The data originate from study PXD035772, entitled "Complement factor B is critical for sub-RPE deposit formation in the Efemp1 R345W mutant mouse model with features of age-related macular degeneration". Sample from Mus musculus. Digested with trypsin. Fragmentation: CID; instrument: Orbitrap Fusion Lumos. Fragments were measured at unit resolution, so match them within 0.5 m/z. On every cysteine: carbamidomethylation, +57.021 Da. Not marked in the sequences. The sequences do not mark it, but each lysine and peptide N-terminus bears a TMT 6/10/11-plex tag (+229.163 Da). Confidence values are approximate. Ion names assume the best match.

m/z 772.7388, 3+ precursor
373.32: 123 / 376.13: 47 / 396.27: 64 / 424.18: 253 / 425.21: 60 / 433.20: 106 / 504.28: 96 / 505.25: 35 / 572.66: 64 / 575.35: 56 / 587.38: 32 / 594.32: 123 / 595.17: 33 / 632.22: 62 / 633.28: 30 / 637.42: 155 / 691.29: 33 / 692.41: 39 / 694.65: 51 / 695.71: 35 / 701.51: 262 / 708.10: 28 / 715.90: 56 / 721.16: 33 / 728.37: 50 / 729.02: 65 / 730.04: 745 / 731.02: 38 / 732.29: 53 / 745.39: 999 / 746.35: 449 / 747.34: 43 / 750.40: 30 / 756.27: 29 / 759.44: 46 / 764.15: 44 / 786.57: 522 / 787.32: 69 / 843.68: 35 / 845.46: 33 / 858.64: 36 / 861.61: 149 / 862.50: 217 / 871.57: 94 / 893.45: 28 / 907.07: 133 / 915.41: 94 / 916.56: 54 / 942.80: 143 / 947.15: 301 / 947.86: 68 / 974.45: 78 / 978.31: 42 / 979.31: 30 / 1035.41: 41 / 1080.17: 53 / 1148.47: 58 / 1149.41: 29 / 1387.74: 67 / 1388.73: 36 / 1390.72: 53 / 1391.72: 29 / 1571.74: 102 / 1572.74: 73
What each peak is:
* 376.13 = y1+ +K
* 433.20 = y2+ +G
* 504.28 = y3+ +A
* 575.35 = y4+ +A
* 632.22 = y5+ +G
* 745.39 = y6+ +P(+15.99)
* 373.32 = y6++
* 915.41 = y8+ +GL
* 947.15 = y18++
* 424.18 = b2+ +GH
* 594.32 = b4+ +P(+15.99)G
* 691.29 = b5+ +P
* 974.45 = b8+ +P(+15.99)GP(+15.99)
* 572.66 = b10++ +P(+15.99)G
* 637.42 = b11++ +E
* 701.51 = b12++ +Q
* 730.04 = b13++ +G
* 1571.74 = b14+ +L
* 786.57 = b14++
* 871.57 = b16++ +P(+15.99)G
* 907.07 = b17++ +A
* 942.80 = b18++ +A
* 396.27 = a2+
* 425.21 = b2+ 13C
* 505.25 = y3+ 13C
* 595.17 = b4+ 13C
* 633.28 = y5+ 13C
* 746.35 = y6+ 13C
* 916.56 = y8+ 13C
* 1572.74 = b14+ 13C
Plausible peptides:
- GHP(+15.99)GPP(+15.99)GP(+15.99)P(+15.99)GEQGLP(+15.99)GAAGK	70%
Observed mass: 2315.195 Da